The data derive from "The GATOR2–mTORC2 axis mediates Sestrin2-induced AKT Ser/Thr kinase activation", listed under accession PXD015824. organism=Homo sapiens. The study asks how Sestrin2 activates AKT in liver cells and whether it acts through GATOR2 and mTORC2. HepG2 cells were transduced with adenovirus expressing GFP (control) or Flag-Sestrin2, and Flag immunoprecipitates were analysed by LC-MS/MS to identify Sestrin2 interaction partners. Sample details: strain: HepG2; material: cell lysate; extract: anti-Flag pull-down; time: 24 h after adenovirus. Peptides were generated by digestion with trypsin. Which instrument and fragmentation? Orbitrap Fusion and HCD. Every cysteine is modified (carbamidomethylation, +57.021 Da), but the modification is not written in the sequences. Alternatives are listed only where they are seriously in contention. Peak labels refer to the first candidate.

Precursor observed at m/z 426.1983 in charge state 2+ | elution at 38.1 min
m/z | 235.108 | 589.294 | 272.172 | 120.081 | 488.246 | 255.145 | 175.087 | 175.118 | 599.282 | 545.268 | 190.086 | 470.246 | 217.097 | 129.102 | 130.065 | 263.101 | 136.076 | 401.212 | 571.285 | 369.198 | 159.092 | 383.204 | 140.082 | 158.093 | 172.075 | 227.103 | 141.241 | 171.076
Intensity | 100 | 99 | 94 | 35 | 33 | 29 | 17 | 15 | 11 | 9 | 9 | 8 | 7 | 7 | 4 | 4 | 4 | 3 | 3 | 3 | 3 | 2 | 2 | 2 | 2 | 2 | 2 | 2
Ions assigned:
- y1 +R, 175.118
- y2 +P, 272.172
- y3 +E, 401.212
- y4 +S, 488.246
- y5 +T, 589.294
- b2 +DF, 263.101
- y1-NH3, 158.093
- y2-NH3, 255.145
- y3-H2O, 383.204
- y5-H2O, 571.285
- a2, 235.108
- int. EP, 227.103
- imm(F), 120.081
Sequence: DFTSEPR 0.99
PTMs: none | Theoretical neutral mass: 850.3821 Da | Error: -0.1 ppm | Intensity explained: 83% | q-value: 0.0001 | Residues the ladder does not order: D1-F2